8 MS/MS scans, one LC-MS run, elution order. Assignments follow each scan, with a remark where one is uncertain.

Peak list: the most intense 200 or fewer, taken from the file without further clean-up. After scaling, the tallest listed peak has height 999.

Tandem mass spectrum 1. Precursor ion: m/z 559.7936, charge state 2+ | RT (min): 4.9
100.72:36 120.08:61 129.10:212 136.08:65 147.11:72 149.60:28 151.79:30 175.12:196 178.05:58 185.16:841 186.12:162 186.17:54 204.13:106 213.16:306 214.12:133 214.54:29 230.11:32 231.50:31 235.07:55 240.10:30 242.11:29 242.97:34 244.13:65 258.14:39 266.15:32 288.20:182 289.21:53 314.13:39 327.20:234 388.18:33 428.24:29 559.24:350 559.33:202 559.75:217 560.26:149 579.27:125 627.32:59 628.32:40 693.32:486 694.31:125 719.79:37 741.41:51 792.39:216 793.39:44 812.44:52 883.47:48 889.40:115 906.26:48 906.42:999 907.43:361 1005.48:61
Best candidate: IVNVNSSTQ(+0.98)R
Confidence in the match: good
Bonds covered: 5 of 9
Ion assignments: y1 = 175.12 | a2 = 185.16 | int(VN-CO) = 186.12 | a2 isotope = 186.17 | b2 = 213.16 | int(VN) = 214.12 | b3 = 327.20 | y3-NH3 = 388.18 | y5 = 579.27 | y6 = 693.32 | y6 isotope = 694.31 | y7 = 792.39 | y7 isotope = 793.39 | y8-NH3 = 889.40 | y8 = 906.42 | y8 isotope = 907.43

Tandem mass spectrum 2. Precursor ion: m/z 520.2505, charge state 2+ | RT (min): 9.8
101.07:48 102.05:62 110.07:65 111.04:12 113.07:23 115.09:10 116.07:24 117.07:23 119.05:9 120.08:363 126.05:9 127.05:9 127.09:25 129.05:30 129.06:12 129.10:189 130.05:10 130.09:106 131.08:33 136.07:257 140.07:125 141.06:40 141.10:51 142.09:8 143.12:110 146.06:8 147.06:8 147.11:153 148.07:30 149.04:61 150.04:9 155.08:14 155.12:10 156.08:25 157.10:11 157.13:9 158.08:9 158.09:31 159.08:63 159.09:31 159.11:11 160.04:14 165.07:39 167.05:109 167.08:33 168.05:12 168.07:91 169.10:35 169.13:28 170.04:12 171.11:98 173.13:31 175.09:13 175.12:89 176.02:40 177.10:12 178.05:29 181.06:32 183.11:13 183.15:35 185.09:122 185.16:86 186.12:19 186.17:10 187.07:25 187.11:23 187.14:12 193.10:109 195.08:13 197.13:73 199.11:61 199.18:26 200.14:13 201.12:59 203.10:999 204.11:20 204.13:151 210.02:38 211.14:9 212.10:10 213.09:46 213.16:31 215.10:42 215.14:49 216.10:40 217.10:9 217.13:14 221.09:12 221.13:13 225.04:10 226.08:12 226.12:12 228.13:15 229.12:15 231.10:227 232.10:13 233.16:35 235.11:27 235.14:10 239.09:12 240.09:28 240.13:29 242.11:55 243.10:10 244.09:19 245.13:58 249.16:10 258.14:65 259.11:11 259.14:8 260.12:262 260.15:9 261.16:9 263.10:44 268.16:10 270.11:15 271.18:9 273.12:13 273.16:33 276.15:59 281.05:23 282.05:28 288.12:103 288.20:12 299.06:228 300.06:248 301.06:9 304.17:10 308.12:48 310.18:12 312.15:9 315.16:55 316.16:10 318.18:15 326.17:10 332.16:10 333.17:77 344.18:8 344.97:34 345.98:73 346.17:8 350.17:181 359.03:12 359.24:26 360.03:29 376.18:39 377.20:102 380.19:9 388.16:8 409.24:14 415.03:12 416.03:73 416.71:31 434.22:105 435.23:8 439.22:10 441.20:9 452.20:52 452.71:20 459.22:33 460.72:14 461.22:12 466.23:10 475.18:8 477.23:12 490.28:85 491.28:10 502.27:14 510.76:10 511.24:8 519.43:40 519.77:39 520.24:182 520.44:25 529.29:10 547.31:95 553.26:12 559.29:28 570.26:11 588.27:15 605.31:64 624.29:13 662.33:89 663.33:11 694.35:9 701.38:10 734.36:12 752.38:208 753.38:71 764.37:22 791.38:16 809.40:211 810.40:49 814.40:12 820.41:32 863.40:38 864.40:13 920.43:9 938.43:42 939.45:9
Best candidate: TEFDLTE(+57.02)K
Confidence in the match: speculative
Competing matches: TEFD(+57.02)LTEK (speculative); (+57.02)-TEFDLTEK (speculative)
The doubt is over which residue is modified.
Ion assignments for the leading candidate: Imm-E = 102.05 | Imm-F = 120.08 | y1-H2O = 129.10 | y1-NH3 = 130.09 | y1 = 147.11 | a2 = 203.10 | a2 isotope = 204.11 | b2-H2O = 213.09 | b2 = 231.10 | b2 isotope = 232.10 | y2-H2O = 315.16 | y2-H2O isotope = 316.16 | y2 = 333.17 | a3 = 350.17 | int(FDL) = 376.18 | y3 = 434.22 | y3 isotope = 435.23 | y7-H2O++ = 460.72 | y7-H2O++ isotope = 461.22 | b4-H2O = 475.18 | int(FDLT) = 477.23 | precursor-H2O++ = 511.24 | y4-H2O = 529.29 | y4 = 547.31 | b5-H2O = 588.27 | y5 = 662.33 | y5 isotope = 663.33 | y6-H2O = 791.38 | y6 = 809.40 | y6 isotope = 810.40 | y7-H2O = 920.43 | y7 = 938.43

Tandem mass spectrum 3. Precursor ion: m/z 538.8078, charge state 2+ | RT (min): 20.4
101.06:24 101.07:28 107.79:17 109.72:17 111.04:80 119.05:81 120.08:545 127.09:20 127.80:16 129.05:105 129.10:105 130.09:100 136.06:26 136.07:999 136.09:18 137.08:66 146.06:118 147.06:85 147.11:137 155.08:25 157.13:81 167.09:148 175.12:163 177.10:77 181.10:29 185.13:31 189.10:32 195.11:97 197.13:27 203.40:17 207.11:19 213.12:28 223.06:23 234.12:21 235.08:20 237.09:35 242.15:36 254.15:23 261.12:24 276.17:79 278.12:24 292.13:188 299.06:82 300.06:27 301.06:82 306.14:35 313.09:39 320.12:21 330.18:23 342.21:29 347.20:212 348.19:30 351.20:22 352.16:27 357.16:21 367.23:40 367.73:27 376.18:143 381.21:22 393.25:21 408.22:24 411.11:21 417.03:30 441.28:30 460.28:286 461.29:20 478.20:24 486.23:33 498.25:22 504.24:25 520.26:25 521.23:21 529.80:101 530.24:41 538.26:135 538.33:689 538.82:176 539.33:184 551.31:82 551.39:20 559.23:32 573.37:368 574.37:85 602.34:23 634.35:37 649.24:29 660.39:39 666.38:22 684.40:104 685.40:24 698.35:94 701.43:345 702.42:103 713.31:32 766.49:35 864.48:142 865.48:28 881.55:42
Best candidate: (+27.99)-IAYQLLATR
Confidence in the match: good
Bonds covered: 7 of 8
Ion assignments: Imm-Q = 101.07 | Imm-Y = 136.07 | Imm-Y isotope = 137.08 | y1 = 175.12 | a2 = 185.13 | b2-H2O = 195.11 | b2 = 213.12 | int(QL) = 242.15 | y2 = 276.17 | int(YQ) = 292.13 | y3-NH3 = 330.18 | y6-H2O++ = 342.21 | y3 = 347.20 | a3 = 348.19 | b3 = 376.18 | y4 = 460.28 | y4 isotope = 461.29 | b4-H2O = 486.23 | b4 = 504.24 | precursor-H2O++ = 529.80 | y5 = 573.37 | y5 isotope = 574.37 | y6-NH3 = 684.40 | y6-NH3 isotope = 685.40 | y6 = 701.43 | y6 isotope = 702.42 | y7 = 864.48 | y7 isotope = 865.48

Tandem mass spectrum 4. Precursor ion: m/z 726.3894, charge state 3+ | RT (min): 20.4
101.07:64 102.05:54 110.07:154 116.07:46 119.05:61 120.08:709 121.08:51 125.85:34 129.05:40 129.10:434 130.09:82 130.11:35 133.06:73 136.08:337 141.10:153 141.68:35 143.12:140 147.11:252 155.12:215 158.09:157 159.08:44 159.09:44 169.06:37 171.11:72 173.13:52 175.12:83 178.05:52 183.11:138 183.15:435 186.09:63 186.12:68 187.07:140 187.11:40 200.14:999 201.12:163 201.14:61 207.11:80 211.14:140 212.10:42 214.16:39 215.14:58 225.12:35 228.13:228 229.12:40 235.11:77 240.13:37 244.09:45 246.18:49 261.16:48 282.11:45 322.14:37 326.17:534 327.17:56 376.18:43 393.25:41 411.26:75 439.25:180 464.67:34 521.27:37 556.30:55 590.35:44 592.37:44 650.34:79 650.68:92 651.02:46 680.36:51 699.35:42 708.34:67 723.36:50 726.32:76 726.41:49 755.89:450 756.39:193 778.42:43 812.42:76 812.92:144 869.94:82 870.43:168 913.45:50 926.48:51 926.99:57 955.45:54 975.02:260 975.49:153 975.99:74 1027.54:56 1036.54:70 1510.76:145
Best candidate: NIPIDLPSGDKIDIEYFVK selected as M+1
Confidence in the match: good
Competing matches: N(+0.98)IPIDLPSGDKIDIEYFVK (speculative)
The 1 Da shift has two readings: isotope or deamidation.
Bonds covered: 10 of 18
Ion assignments for the leading candidate: Imm-E = 102.05 | Imm-F = 120.08 | Imm-F isotope = 121.08 | y1-H2O = 129.10 | y1-NH3 = 130.09 | y1-H2O isotope = 130.11 | Imm-Y = 136.08 | y1 = 147.11 | a2 = 200.14 | a2 isotope = 201.14 | b2 = 228.13 | y2 = 246.18 | int(PID) = 326.17 | y3 = 393.25 | int(IPID) = 439.25 | y4 = 556.30 | y17+++ = 650.34 | y17+++ isotope = 650.68 | y17+++ 2nd isotope = 651.02 | y13++ = 755.89 | y13++ isotope = 756.39 | y14++ = 812.42 | y14++ isotope = 812.92 | y15++ = 869.94 | y7 = 913.45 | y16++ = 926.48 | y16++ isotope = 926.99 | y17++ = 975.02 | y13 = 1510.76

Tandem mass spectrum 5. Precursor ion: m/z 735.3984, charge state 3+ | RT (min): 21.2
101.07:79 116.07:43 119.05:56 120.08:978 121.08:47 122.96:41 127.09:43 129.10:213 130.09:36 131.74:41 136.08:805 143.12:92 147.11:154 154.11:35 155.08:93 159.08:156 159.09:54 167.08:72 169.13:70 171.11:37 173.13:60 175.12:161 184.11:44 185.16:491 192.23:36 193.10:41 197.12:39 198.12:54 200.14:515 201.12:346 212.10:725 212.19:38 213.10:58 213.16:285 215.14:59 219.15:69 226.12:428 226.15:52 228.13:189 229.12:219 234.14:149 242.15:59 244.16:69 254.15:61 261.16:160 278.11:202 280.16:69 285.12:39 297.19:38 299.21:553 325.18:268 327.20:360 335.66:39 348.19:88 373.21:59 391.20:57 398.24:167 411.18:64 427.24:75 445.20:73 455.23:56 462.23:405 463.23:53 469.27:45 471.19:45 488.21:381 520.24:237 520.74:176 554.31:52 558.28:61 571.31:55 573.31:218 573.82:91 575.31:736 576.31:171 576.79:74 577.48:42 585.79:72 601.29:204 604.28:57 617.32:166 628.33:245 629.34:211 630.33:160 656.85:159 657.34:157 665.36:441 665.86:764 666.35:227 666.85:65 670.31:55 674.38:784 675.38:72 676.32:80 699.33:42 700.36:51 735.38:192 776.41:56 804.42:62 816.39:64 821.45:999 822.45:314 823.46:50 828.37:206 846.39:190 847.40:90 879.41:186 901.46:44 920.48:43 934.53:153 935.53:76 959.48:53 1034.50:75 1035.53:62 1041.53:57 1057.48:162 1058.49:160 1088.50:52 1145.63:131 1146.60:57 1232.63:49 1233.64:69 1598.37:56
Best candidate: IVPQFDLSGTPNIFVINNSK selected as M+1
Confidence in the match: firm
Bonds covered: 11 of 19
Ion assignments: Imm-Q = 101.07 | Imm-F = 120.08 | Imm-F isotope = 121.08 | y1-H2O = 129.10 | y1-NH3 = 130.09 | y1 = 147.11 | a2 = 185.16 | b2 = 213.16 | y2 = 234.14 | int(VPQ) = 325.18 | int(VIN) = 327.20 | y3 = 348.19 | y4-NH3 = 445.20 | y4 = 462.23 | y4 isotope = 463.23 | int(PQFD) = 488.21 | y5-NH3 = 558.28 | y10++ = 573.31 | y5 = 575.31 | y5 isotope = 576.31 | int(PQFDL) = 601.29 | y6 = 674.38 | y6 isotope = 675.38 | b6 = 700.36 | y7-NH3 = 804.42 | y7 = 821.45 | y7 isotope = 822.45 | y7 2nd isotope = 823.46 | y8 = 934.53 | y8 isotope = 935.53 | b10-NH3 = 1041.53 | y10 = 1145.63

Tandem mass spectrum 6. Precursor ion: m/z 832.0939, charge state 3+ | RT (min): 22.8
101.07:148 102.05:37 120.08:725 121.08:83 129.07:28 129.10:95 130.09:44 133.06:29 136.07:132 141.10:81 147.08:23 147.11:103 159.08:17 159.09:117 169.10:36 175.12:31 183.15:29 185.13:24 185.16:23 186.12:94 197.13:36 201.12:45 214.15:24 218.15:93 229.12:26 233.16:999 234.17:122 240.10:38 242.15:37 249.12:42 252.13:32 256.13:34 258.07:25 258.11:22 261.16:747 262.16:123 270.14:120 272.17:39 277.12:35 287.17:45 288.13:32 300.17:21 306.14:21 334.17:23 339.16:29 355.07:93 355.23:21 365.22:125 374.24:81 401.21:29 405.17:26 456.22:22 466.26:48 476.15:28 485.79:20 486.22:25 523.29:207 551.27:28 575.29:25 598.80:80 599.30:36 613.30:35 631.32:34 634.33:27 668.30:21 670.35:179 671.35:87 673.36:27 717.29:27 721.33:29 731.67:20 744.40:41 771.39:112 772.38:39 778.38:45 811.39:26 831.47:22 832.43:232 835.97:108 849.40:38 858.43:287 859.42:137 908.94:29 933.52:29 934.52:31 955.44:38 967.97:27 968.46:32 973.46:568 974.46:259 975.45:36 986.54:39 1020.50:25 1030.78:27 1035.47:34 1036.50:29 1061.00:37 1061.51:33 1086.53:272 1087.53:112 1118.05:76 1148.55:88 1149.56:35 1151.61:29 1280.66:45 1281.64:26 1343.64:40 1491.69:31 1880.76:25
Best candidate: FIIWTK(+57.02)SAFEQLDSTFGTFAK
Confidence in the match: fair
Ion assignments: Imm-Q = 101.07 | Imm-E = 102.05 | Imm-F = 120.08 | Imm-F isotope = 121.08 | y1-H2O = 129.10 | y1-NH3 = 130.09 | y1 = 147.11 | int(SA) = 159.08 | Imm-W = 159.09 | y2-NH3 = 201.12 | int(QL-CO) = 214.15 | y2 = 218.15 | int(LD) = 229.12 | a2 = 233.16 | a2 isotope = 234.17 | int(EQ-H2O) = 240.10 | int(QL) = 242.15 | int(TF) = 249.12 | int(EQ) = 258.11 | b2 = 261.16 | b2 isotope = 262.16 | int(IW-CO) = 272.17 | int(FE) = 277.12 | int(TK(+57.02)) = 287.17 | int(WT) = 288.13 | int(IW) = 300.17 | int(SAF) = 306.14 | y3 = 365.22 | b3 = 374.24 | int(IWT) = 401.21 | y4 = 466.26 | int(EQLD) = 486.22 | y5 = 523.29 | y11-H2O++ = 598.80 | y11-H2O++ isotope = 599.30 | y6 = 670.35 | y6 isotope = 671.35 | y7 = 771.39 | y8 = 858.43 | y16-NH3++ = 908.94 | b7 = 933.52 | b7 isotope = 934.52 | y9-H2O = 955.44 | y17++ = 967.97 | y9 = 973.46 | y9 isotope = 974.46 | b8-H2O = 986.54 | y18++ = 1061.00 | y18++ isotope = 1061.51 | y10 = 1086.53 | y10 isotope = 1087.53 | b9 = 1151.61 | b10 = 1280.66 | y12 = 1343.64

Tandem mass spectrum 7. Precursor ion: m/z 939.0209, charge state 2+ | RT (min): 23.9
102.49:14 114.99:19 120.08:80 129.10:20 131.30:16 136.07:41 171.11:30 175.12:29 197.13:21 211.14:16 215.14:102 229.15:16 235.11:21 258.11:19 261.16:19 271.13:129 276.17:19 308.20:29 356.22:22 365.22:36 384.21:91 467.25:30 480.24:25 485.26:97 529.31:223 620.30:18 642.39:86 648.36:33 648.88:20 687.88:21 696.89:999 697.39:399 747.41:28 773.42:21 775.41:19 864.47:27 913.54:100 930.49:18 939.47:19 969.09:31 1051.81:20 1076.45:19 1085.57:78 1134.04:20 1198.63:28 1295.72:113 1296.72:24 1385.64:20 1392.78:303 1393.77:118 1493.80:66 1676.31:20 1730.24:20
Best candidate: (+27.99)-ELITPPLGDGTILPGVTR
Confidence in the match: good
Bonds covered: 10 of 17
Ion assignments: int(LG) = 171.11 | y1 = 175.12 | int(IT-H2O) = 197.13 | int(PL) = 211.14 | int(IT) = 215.14 | b2 = 271.13 | y2 = 276.17 | int(PPL) = 308.20 | a3 = 356.22 | int(PPLG) = 365.22 | b3 = 384.21 | b4-H2O = 467.25 | int(PPLGD) = 480.24 | b4 = 485.26 | y5 = 529.31 | y6 = 642.39 | y13++ = 648.36 | y14-H2O++ = 687.88 | y14++ = 696.89 | y14++ isotope = 697.39 | y15++ = 747.41 | y9 = 913.54 | y11 = 1085.57 | y13 = 1295.72 | y13 isotope = 1296.72 | y14 = 1392.78

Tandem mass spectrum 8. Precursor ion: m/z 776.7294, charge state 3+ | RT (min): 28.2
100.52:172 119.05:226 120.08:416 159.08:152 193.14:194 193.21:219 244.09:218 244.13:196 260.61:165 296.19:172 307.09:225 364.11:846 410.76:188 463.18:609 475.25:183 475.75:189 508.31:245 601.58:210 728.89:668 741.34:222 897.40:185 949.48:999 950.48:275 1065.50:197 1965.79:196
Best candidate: (+27.99)-YDGVVFYPPSLLPGYC(+57.02)AIIR
Confidence in the match: tentative
Ion assignments: Imm-F = 120.08 | b2 = 307.09 | b3 = 364.11 | b4 = 463.18 | y8++ = 475.25 | y8++ isotope = 475.75 | int(PPSLL) = 508.31 | y13++ = 728.89 | y8 = 949.48 | y8 isotope = 950.48

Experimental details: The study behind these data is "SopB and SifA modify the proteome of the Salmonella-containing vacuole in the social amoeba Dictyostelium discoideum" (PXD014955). Species listed for the study: Dictyostelium discoideum and Salmonella enterica subsp. enterica serovar Typhimurium str. 14028S. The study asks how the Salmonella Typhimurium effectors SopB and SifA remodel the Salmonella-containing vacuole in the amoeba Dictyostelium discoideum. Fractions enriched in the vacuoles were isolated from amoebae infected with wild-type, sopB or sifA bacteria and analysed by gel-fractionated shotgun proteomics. Conditions of this sample: fraction: gel slice 6. Proteolysis: trypsin. Tandem mass spectra were obtained on Q Exactive by means of HCD fragmentation.